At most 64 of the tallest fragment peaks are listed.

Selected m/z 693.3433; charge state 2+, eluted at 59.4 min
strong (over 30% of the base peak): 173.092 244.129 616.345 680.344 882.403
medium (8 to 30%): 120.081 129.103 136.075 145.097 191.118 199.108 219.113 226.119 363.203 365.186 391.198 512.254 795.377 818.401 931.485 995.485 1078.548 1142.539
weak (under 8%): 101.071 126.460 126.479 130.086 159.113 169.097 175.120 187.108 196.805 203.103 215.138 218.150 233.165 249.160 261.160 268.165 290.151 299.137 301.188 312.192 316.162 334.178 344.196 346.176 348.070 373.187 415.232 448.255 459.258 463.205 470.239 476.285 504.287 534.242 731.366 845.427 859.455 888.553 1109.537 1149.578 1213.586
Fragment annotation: 218.15 is y2, 365.19 is y3, 512.25 is y4, 680.34 is y6, 795.38 is y7, 882.40 is y8, 995.49 is y9, 1213.59 is y11, 173.09 is b2, 244.13 is b3, 391.20 is b4, 504.29 is b5, 129.10 is y1-H2O, 130.09 is y1-NH3, 301.19 is y3-CH4SO, 448.26 is y4-CH4SO, 616.35 is y6-CH4SO, 818.40 is y8-CH4SO, 931.49 is y9-CH4SO, 226.12 is b3-H2O, 373.19 is b4-H2O, 145.10 is a2, 363.20 is a4, 476.29 is a5, 169.10 is internal PA, 191.12 is internal AF-CO, 219.11 is internal AF, 233.17 is internal FL-CO, 261.16 is internal FL, 290.15 is internal AAF, 534.24 is internal PAFM(+15.99)A, 120.08 is immonium F
ID: TAAFLSDPAFM(+15.99)AK - 0.99
PTMs: oxidation on M11
Chemical formula: C63H96N14O19S
Theoretical neutral mass: 1384.6697 Da
Mass error: +1.7 ppm
Bonds covered: 9 of 12
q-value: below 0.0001
From protein: STI1 domain-containing protein (SMACR_01394, A0A8S8ZUE7)
Residues: 150-162
Stretches of unproven order: T1-A2, P8-A9, A12-K13

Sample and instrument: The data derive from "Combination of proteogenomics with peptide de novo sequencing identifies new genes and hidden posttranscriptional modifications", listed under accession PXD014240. Taxon: Sordaria macrospora. The sample: strain: R19027 (wild type); genotype: wild type; genome: PRJNA391581; material: mycelium; time: 7 days; medium: BMM liquid medium; method: trypsin digestion, pH 8. The sample was digested using trypsin.